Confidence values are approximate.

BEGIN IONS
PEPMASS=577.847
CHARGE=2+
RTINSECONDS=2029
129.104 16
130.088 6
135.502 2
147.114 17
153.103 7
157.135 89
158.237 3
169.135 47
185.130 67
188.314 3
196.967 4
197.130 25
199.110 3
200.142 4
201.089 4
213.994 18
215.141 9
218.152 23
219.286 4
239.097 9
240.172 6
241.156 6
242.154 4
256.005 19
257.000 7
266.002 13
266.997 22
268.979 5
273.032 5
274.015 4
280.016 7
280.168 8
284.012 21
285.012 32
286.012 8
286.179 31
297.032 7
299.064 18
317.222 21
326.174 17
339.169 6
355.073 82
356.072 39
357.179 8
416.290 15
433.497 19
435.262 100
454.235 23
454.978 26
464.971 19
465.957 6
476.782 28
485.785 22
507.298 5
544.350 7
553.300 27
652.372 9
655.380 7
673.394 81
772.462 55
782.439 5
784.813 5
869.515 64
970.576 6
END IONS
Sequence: ALTPVEQVVAK
Reliability: 99%
Formula: C52H91N13O16
Calculated monoisotopic mass: 1153.6707 Da
Share of listed intensity explained: 64%
Protein: t-SNARE domain-containing protein 1 (TSNARE1, Q96NA8)
Residues: 220-230
Peak identities:
147.114,y1
218.152,y2
317.222,y3
416.290,y4
544.350,y5
673.394,y6
772.462,y7
869.515,y8
435.262,y8++
485.785,y9++
185.130,b2
286.179,b3
129.104,y1-H2O
130.088,y1-NH3
200.142,y2-H2O
655.380,y6-H2O
476.782,y9-H2O++
157.135,a2
169.135,int. PV-CO
197.130,int. PV
199.110,int. TP
215.141,int. LT
326.174,int. PVE
339.169,int. VEQ-H2O
357.179,int. VEQ
454.235,int. PVEQ
553.300,int. PVEQV
652.372,int. PVEQVV

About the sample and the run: organism=Homo sapiens. The technique used to fragment the peptides was HCD.